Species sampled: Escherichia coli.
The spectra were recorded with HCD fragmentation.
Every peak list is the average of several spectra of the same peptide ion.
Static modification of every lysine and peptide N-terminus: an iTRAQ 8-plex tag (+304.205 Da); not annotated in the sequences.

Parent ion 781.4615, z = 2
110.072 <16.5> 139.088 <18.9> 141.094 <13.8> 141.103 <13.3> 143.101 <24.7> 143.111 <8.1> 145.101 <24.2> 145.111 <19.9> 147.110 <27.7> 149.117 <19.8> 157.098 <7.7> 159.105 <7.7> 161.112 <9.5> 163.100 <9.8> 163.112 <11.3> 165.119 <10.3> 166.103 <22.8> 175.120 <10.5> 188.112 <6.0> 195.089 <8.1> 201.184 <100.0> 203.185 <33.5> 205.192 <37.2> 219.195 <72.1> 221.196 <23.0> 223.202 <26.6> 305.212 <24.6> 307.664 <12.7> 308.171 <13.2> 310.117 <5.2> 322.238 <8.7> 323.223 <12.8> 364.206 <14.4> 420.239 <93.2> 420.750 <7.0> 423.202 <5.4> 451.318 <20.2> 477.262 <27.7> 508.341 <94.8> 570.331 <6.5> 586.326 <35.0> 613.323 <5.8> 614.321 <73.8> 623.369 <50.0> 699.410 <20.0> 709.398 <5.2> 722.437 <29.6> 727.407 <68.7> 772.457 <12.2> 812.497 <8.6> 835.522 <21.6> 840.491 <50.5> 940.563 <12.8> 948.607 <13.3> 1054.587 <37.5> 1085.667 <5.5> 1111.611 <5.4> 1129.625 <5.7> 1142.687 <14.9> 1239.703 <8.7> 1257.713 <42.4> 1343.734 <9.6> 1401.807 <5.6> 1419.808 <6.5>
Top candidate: DGHLIVN(deam)GK 99%
PTMs: deamidation on N7
Cleavages seen: 8 of 8
Protein match: Glyceraldehyde-3-phosphate dehydrogenase A (gapA, P0A9B2)
Species: Escherichia coli
Assigned peaks:
m/z 451.318: y1 +K
m/z 508.341: y2 +G
m/z 623.369: y3 +N(deam)
m/z 722.437: y4 +V
m/z 835.522: y5 +I
m/z 948.607: y6 +L
m/z 1085.667: y7 +H
m/z 1142.687: y8 +G
m/z 420.239: b1 +D
m/z 477.262: b2 +G
m/z 614.321: b3 +H
m/z 727.407: b4 +L
m/z 364.206: b4²⁺
m/z 840.491: b5 +I
m/z 420.750: b5²⁺
m/z 1054.587: b7 +VN(deam)
m/z 1111.611: b8 +G
m/z 709.398: b4-H2O
m/z 586.326: a3
m/z 699.410: a4
m/z 812.497: a5
m/z 772.457: prec-H2O²⁺
m/z 195.089: internal GH
m/z 308.171: internal GHL
m/z 110.072: imm(H)
m/z 305.212: intact tag